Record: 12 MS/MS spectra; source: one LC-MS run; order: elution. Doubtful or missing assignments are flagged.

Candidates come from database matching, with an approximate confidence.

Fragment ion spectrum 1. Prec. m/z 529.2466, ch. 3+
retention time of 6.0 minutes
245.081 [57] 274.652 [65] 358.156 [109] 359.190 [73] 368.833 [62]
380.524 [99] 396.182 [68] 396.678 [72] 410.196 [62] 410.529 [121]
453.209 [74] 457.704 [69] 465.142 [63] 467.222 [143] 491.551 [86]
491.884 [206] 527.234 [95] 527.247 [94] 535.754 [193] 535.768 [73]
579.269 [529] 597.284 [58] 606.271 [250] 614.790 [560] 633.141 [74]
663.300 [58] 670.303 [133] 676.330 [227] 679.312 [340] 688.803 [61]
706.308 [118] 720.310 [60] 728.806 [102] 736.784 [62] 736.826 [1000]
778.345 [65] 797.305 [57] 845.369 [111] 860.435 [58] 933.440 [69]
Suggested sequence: LDEASHAADES[+27.9949]ERK, probability 80%; alternatively anything else, probability 20%
Peak assignments: 736.826 y13^2; 614.790 y11^2; 579.269 y10^2; 679.312 y12^2; 606.271 y11-17^2; 676.330 y5; 535.754 y9^2; 467.222 y8^2; 670.303 y12-18^2; 845.369 y7-17; 527.234 y9-17^2; 491.551 y13^3; 453.209 y12^3; 933.440 y8; 396.182 y6^2; 410.196 y11^3; 720.310 b13^2; 245.081 DE internal

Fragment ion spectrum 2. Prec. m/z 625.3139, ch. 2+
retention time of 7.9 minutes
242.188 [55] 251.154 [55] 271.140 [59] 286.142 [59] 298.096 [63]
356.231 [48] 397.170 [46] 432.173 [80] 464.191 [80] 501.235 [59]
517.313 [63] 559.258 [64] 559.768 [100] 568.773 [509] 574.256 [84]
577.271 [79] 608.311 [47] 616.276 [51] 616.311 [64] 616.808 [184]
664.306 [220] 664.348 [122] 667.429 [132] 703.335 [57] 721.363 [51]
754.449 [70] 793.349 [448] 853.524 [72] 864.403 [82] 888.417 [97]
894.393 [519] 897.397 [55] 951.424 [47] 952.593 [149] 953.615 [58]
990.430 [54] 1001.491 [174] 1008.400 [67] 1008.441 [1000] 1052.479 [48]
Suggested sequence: VK[+14.0157]NTESLC[+57.0215]ER, probability 60%; alternatively anything else, probability 40%
Peak assignments: 1008.441 y8; 894.393 y7; 793.349 y6; 664.306 y5; 616.808 precursor-17^2; 432.173 NTES internal; 464.191 y3; 577.271 y4; 559.258 y4-18; 616.311 precursor-18^2; 242.188 b2; 990.430 y8-18; 356.231 b3

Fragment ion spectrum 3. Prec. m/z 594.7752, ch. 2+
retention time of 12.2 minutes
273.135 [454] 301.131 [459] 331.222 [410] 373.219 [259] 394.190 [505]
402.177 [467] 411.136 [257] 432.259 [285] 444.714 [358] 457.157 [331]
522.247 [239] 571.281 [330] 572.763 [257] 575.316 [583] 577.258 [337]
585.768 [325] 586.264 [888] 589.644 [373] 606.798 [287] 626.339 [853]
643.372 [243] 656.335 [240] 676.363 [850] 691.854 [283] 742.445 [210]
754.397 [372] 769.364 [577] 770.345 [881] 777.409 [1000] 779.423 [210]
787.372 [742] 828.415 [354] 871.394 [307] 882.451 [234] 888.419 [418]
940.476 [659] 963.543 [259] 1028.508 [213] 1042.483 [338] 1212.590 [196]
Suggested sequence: C[+57.0215]SYTTTTPTR isolated at M+1, probability 99%
Peak assignments: 777.409 y7; 676.363 y6; 940.476 y8; 575.316 y5; 373.219 y3; 411.136 b3

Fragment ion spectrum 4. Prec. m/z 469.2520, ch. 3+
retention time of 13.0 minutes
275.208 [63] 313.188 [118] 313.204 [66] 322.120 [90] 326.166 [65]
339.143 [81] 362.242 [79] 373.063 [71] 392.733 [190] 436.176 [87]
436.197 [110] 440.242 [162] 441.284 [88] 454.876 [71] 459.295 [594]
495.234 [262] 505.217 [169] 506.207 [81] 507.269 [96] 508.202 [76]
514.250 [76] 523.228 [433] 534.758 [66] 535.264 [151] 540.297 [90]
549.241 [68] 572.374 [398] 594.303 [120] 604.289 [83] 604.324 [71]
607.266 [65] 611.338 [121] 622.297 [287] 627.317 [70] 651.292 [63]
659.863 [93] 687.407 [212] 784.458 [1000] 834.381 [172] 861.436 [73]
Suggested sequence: AP[+15.9949]NSHVPDLPSKK, probability 60%; alternatively anything else, probability 40%
Peak assignments: 784.458 y7; 459.295 y4; 523.228 b5; 572.374 y5; 622.297 b6; 495.234 a5; 687.407 y6; 392.733 y7^2; 834.381 b8; 505.217 b5-18; 611.338 y11^2; 594.303 a6; 313.188 PSK internal; 441.284 y4-18; 604.289 b6-18; 339.143 NSH internal; 506.207 b5-17; 362.242 y3; 514.250 b10-17^2; 275.208 y2

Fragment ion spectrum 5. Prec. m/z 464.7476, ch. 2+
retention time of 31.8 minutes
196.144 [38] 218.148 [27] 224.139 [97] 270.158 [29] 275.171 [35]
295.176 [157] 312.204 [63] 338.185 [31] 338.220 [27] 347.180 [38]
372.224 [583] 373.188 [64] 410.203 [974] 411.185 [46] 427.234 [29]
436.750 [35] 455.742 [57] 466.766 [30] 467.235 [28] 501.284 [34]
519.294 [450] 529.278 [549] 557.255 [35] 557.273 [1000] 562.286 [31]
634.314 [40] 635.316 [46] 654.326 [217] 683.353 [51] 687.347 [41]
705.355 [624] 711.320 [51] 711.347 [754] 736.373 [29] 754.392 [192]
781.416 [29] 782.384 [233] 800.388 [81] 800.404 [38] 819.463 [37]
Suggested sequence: none found

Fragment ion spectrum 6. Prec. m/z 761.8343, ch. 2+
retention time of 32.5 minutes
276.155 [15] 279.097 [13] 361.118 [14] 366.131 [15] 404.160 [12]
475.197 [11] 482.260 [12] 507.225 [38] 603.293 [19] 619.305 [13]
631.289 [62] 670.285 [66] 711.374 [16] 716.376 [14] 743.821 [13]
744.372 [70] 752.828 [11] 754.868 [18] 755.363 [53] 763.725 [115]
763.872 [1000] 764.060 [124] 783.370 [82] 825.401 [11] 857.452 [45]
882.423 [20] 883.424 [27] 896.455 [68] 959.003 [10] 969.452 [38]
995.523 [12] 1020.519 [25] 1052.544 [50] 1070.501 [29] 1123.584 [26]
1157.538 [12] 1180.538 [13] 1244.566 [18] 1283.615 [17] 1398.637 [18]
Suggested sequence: YN[+0.9840]SSTSGDEVTSFK, probability 90%
Peak assignments: 969.452 y9; 1070.501 y10; 882.423 y8; 1244.566 y12; 366.131 b3; 279.097 b2; 482.260 y4; 1157.538 y11; 825.401 y7; 752.828 precursor-18^2

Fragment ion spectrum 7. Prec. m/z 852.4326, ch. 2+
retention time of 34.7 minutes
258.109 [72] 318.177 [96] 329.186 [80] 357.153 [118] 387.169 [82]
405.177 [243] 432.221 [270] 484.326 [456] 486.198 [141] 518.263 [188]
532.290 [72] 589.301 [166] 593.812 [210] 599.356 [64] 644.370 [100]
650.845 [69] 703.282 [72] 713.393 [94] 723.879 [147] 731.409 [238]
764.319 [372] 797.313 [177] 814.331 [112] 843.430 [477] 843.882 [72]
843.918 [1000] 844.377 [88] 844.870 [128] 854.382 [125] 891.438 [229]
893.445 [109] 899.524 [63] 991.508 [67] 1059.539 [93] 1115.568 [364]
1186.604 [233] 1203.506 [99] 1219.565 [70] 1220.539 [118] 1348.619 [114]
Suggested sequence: QEFIAGC[+57.0215]K[+57.0215]NDPVIR, probability 75%; alternatively anything else, probability 25%
Peak assignments: 843.918 precursor-17^2; 843.430 precursor-18^2; 484.326 y4; 1115.568 y9; 405.177 b3; 1186.604 y10; 593.812 y10^2; 518.263 b4; 589.301 b5; 723.879 y12^2; 1220.539 b10; 1203.506 b10-17; 713.393 y6; 387.169 b3-18; 258.109 b2; 599.356 y5

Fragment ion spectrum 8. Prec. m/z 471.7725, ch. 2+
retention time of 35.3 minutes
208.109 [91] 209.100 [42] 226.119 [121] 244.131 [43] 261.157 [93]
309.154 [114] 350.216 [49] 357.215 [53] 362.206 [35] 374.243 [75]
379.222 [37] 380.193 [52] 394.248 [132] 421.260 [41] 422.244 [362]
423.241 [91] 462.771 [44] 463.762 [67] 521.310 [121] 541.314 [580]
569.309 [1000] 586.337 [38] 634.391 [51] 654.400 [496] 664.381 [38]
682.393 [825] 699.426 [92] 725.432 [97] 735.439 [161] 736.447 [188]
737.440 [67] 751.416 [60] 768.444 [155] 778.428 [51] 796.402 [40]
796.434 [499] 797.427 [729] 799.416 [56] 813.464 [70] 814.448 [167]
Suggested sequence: QPT[-18.0106]IFLNK, probability 75%; alternatively anything else, probability 25%
Peak assignments: 569.309 b5; 682.393 b6; 541.314 a5; 796.434 b7; 654.400 a6; 422.244 b4; 768.444 a7; 394.248 a4; 226.119 b2; 521.310 y4; 309.154 b3; 261.157 y2; 699.426 y6-18; 208.109 b2-18; 374.243 y3; 357.215 y3-17; 634.391 y5; 778.428 b7-18; 350.216 y6-18^2; 462.771 precursor-18^2; 244.131 y2-17; 664.381 b6-18

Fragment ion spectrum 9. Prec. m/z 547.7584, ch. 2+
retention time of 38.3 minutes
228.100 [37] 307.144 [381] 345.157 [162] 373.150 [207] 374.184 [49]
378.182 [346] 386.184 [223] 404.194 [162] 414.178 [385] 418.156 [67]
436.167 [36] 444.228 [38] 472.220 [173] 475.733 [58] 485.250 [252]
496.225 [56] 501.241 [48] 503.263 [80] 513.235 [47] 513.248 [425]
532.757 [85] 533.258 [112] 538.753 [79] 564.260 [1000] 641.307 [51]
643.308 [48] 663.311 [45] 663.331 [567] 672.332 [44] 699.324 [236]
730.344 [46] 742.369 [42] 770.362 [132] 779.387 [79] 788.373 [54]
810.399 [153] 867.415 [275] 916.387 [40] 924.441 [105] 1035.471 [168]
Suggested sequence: S[-18.0106]TGGFVWAC[+57.0215]K, probability 55%; alternatively ST[-18.0106]GGFVWAC[+57.0215]K, probability 35%
The doubt is over which residue is modified.
Peak assignments (top candidate): 564.260 y4; 663.331 y5; 513.248 y9^2; 414.178 b5-18; 307.144 y2; 378.182 y3; 867.415 y7; 699.324 b7-18; 810.399 y6; 770.362 b8-18; 924.441 y8; 538.753 precursor-18^2; 418.156 WAC[+57.0215] internal; 788.373 b8; 228.100 b3

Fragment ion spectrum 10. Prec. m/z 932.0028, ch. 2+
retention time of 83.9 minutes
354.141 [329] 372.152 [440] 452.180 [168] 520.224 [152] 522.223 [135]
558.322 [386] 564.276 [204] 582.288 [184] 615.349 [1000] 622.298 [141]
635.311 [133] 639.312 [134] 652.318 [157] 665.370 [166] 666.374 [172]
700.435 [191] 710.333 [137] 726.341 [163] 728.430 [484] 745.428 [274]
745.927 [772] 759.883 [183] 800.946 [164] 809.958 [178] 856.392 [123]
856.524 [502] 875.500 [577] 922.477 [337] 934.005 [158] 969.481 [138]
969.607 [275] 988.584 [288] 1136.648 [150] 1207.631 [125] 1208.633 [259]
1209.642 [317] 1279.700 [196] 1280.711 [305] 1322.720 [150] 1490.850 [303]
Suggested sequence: QN[+0.9840]QPIGSFLFLGPTGVGK isolated at M+2, probability 70%; alternatively QNQ[+0.9840]PIGSFLFLGPTGVGK isolated at M+2, probability 10%; alternatively Q[+0.9840]NQPIGSFLFLGPTGVGK isolated at M+2, probability 5%
Peak assignments (top candidate): 615.349 y7; 745.927 y15^2 13C; 875.500 y9; 728.430 y8; 372.152 b3; 558.322 y6; 922.477 precursor-17^2; 354.141 b3-18; 1280.711 y13 13C; 988.584 y10; 745.428 y15^2; 564.276 b5-18; 1279.700 y13; 582.288 b5; 452.180 b4-17; 800.946 y16-17^2; 726.341 b7; 969.481 b9-17; 639.312 b6; 856.392 b8-17

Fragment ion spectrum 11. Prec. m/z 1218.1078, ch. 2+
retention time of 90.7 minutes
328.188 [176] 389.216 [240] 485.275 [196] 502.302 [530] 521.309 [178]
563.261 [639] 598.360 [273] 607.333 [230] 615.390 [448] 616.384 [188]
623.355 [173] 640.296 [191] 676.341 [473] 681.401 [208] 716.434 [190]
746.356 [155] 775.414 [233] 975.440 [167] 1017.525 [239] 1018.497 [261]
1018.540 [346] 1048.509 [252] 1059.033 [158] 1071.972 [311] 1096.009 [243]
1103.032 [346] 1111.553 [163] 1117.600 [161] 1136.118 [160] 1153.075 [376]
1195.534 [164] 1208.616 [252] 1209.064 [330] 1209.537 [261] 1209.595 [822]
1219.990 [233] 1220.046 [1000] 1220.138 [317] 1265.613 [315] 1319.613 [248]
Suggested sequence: no peptide assigned

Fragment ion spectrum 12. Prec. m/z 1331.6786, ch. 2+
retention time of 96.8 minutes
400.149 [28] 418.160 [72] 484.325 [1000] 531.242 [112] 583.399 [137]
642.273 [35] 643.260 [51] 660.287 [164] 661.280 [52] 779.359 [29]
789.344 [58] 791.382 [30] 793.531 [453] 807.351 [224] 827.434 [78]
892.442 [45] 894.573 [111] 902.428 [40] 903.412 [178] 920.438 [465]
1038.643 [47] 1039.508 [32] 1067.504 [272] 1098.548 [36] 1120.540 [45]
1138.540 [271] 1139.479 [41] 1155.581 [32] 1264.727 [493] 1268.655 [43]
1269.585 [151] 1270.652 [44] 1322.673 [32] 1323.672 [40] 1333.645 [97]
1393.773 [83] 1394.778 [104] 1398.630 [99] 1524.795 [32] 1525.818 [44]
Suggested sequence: unassigned

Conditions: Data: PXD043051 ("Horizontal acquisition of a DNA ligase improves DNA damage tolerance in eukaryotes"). Species sampled: Adineta vaga. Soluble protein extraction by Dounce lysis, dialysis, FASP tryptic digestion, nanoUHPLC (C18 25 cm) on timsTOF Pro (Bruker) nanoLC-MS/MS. Digest: trypsin. Data were collected on timsTOF Pro.